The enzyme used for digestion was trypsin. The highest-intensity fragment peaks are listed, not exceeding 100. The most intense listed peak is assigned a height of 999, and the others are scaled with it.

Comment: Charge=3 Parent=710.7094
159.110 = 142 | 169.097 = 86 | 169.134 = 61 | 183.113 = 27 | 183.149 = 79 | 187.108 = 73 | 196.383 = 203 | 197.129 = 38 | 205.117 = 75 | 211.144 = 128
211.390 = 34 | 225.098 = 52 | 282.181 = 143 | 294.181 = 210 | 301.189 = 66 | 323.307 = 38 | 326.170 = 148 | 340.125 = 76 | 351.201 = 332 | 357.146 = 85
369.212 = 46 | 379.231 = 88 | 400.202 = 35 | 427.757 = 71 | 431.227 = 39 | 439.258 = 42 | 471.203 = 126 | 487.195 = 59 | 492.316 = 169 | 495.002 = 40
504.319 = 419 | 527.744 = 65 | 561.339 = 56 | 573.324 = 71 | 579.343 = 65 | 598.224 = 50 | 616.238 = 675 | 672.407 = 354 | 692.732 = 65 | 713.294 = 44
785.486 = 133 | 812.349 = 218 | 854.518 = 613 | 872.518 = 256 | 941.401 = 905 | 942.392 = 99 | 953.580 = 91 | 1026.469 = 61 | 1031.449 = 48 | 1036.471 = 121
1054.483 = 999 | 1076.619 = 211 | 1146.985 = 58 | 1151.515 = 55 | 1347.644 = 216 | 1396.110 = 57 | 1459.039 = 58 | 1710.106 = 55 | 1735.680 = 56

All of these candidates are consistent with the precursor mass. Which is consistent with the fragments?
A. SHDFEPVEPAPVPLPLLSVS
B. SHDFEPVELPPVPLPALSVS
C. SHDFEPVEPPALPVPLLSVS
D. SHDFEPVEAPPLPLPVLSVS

B, peptide SHDFEPVELPPVPLPALSVS. Match counts for b and y ions: 10 for A, 16 for B, 10 for C and 10 for D.

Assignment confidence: very strong, 99%
Assignments: int PA = 169.097, int PV-CO = 169.134, int LP-CO = 183.149, y2-H2O+ = 187.108, int PV = 197.129, y2+ = 205.117, int LP = 211.144, b2+ = 225.098, int LPA = 282.181, int PPV = 294.181, int EPV = 326.170, b3+ = 340.125, b6++ = 357.146, int PALS = 369.212, int PLPA = 379.231, int PVEL = 439.258, b8++ = 471.203, b4+ = 487.195, int PLPAL = 492.316, int PPVPL = 504.319, b9++ = 527.744, y6+ = 573.324, b5-H2O+ = 598.224, b5+ = 616.238, b6+ = 713.294, b7+ = 812.349, b8+ = 941.401, b9-H2O+ = 1036.471, b9+ = 1054.483, y11+ = 1076.619, b10+ = 1151.515, b12+ = 1347.644